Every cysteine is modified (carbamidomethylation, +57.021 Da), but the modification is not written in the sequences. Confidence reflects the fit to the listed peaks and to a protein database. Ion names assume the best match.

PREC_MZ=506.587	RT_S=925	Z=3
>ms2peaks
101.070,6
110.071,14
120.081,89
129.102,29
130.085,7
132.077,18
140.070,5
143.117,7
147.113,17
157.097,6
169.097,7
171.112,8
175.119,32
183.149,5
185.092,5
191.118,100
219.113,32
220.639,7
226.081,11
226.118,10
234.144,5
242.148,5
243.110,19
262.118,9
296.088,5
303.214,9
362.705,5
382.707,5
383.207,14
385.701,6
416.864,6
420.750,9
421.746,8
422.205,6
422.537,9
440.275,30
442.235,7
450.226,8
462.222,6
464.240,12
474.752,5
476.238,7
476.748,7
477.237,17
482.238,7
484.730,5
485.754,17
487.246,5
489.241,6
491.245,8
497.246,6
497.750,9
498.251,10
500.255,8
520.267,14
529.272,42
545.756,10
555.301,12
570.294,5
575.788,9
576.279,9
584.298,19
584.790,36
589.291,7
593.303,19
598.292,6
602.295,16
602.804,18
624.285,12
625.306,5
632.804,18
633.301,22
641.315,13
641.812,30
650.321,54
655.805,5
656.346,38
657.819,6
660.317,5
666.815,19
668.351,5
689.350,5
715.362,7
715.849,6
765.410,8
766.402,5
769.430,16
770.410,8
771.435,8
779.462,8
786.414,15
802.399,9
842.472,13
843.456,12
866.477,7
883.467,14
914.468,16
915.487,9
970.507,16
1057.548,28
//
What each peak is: 175.119 is y1, 303.214 is y2, 440.275 is y3, 220.639 is y3²⁺, 555.301 is y4, 656.346 is y5, 769.430 is y6, 883.467 is y7, 442.235 is y7²⁺, 970.507 is y8, 485.754 is y8²⁺, 1057.548 is y9, 529.272 is y9²⁺, 593.303 is y10²⁺, 650.321 is y11²⁺, 219.113 is b2, 476.748 is y8-H2O²⁺, 477.237 is y8-NH3²⁺, 520.267 is y9-H2O²⁺, 584.298 is y10-H2O²⁺, 584.790 is y10-NH3²⁺, 641.315 is y11-H2O²⁺, 641.812 is y11-NH3²⁺, 191.118 is a2, 243.110 is internal NQ, 262.118 is internal FN, 482.238 is internal TDHK, 101.070 is imm Q, 110.071 is imm H, 120.081 is imm F
Assignment: AFNQSSNLTDHKR (prob. 0.99)
Chemical formula: C63H100N22O22
Matched intensity: 55%
Order taken from the database: A1-F2

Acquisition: Conditions of this sample: run type: standard. MS2 fragmentation method: HCD. Source: synthetic peptides.